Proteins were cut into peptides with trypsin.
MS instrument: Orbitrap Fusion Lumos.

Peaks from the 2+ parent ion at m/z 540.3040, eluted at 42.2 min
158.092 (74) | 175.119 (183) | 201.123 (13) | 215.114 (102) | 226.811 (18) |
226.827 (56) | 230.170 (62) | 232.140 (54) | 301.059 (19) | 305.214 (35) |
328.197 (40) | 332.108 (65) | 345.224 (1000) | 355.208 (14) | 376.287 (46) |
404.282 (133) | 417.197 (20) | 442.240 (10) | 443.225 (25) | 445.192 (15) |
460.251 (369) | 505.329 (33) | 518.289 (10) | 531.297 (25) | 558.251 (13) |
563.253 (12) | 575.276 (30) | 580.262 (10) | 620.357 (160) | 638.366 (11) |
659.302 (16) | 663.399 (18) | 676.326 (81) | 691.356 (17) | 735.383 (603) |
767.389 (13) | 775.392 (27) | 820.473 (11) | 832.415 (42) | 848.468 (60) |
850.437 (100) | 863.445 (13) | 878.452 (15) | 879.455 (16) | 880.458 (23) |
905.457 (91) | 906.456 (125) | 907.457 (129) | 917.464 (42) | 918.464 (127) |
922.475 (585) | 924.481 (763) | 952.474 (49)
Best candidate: (tmtpro)-VTDDIGR (high, 99%)
Modified residues: a TMTpro tag on the N-terminus
Monoisotopic mass: 1078.5943 Da
Precursor error: -0.8 ppm
Explained intensity: 57%
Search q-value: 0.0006
Assigned peaks: y1 at 175.119; y2 at 232.140; y3 at 345.224; y4 at 460.251; y5 at 575.276; y6 at 676.326; b1 at 404.282; b2 at 505.329; b3 at 620.357; b4 at 735.383; b5 at 848.468; y1-NH3 at 158.092; y2-NH3 at 215.114; y3-NH3 at 328.197; y4-H2O at 442.240; y4-NH3 at 443.225; y5-NH3 at 558.251; y6-NH3 at 659.302; a1 at 376.287; a5 at 820.473; prec-H2O++ at 531.297; TDD internal at 332.108; TDDI internal at 445.192; intact tag at 305.214